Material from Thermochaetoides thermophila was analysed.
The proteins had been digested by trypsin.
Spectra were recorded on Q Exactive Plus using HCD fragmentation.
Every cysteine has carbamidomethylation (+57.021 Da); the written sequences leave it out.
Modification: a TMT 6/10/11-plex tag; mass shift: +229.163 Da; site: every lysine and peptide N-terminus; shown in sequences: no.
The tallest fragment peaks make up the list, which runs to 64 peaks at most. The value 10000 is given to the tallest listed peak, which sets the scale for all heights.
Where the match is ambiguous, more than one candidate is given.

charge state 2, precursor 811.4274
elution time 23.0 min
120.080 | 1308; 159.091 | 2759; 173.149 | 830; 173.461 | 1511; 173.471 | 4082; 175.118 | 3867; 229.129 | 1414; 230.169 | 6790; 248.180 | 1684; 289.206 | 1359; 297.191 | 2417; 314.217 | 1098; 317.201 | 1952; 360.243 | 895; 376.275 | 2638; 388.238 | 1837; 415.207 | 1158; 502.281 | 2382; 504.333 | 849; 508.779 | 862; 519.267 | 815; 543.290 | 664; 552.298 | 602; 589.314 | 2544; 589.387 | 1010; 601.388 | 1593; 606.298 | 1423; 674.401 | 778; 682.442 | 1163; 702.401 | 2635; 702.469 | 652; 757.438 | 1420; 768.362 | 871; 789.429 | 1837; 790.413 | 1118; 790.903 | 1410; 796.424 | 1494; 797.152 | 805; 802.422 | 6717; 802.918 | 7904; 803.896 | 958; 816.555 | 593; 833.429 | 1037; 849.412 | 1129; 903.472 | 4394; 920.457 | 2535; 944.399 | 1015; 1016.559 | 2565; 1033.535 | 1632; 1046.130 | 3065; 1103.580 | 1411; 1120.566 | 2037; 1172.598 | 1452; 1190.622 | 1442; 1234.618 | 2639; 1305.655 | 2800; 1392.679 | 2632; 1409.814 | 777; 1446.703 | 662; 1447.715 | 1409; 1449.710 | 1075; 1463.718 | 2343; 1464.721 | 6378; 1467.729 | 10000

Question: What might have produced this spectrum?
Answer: SANSISNISSWAR
Probability: 99%

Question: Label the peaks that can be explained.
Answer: 802.918 is precursor-NH3++, 230.169 is intact tag, 802.422 is precursor-H2O++, 903.472 is b(7), 175.118 is y(1), 1305.655 is y(12), 159.091 is Imm-W, 1234.618 is y(11), 702.401 is b(5), 1016.559 is b(8), 589.314 is b(4), 920.457 is y(8), 502.281 is b(3), 1120.566 is y(10), 317.201 is b(1), 388.238 is b(2), 789.429 is b(6), 1033.535 is y(9), 1172.598 is b(10)-H2O, 1190.622 is b(10), 606.298 is y(5), 229.129 is y(2)-NH3, 1103.580 is b(9), 289.206 is a(1), 415.207 is y(3)-NH3, 833.429 is y(7), 360.243 is a(2), 519.267 is y(4), 674.401 is a(5)

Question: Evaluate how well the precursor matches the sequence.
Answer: The m/z should be 811.4284 in theory, so the error is -1.2 ppm.

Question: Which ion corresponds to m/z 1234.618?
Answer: The peak at m/z 1234.618 belongs to y(11), i.e. the last 11 residues (NSISNISSWAR), charge 1+.

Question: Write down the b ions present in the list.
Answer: b1, b2, b3, b4, b5, b6, b7, b8, b9 and b10.